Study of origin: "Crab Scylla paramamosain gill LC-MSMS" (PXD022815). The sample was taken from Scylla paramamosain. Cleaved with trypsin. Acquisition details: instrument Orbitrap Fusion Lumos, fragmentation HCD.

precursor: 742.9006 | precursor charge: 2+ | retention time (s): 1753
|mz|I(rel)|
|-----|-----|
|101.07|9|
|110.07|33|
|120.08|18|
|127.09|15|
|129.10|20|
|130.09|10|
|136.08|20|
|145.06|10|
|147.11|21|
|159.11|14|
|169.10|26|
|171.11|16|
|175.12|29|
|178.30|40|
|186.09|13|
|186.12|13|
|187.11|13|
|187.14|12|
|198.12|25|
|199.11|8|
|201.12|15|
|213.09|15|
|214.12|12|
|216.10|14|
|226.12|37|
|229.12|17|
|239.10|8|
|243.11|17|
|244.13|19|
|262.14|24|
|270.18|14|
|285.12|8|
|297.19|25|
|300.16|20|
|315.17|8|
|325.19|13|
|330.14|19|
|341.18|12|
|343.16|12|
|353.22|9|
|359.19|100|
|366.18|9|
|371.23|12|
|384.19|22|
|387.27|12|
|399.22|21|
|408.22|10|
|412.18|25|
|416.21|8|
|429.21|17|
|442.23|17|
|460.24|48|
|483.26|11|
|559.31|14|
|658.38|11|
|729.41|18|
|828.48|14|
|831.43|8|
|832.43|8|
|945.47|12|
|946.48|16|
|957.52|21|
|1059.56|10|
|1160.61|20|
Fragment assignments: 147.11 -> y1; 262.14 -> y2; 359.19 -> y3; 460.24 -> y4; 559.31 -> y5; 658.38 -> y6; 729.41 -> y7; 828.48 -> y8; 957.52 -> y9; 187.11 -> b2; 244.13 -> b3; 315.17 -> b4; 429.21 -> b5; 129.10 -> y1-H2O; 130.09 -> y1-NH3; 341.18 -> y3-H2O; 442.23 -> y4-H2O; 169.10 -> b2-H2O; 226.12 -> b3-H2O; 412.18 -> b5-NH3; 159.11 -> a2; 145.06 -> internal SG; 171.11 -> internal VA; 186.09 -> internal AN; 186.12 -> internal NV-CO; 199.11 -> internal TP; 201.12 -> internal VT; 213.09 -> internal PD; 214.12 -> internal NV; 216.10 -> internal SGA; 229.12 -> internal VE; 243.11 -> internal GAN; 270.18 -> internal VAV; 300.16 -> internal EVA; 330.14 -> internal SGAN; 343.16 -> internal NVE; 371.23 -> internal AVVT; 399.22 -> internal VEVA
Ranked matches: {"VSGANVEVAVVTPDK": "near certain"}
Mods: none; Chemical formula: C64H109N17O23; Error: -1.1 ppm; Matched intensity: 64%; Bonds covered: 13 of 14; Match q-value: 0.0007; Protein: Proteasome subunit alpha type-5 (O3P69_007034, A0AAW0V592); Position in protein: 930-944; Precursor neutral mass: 1483.787 Da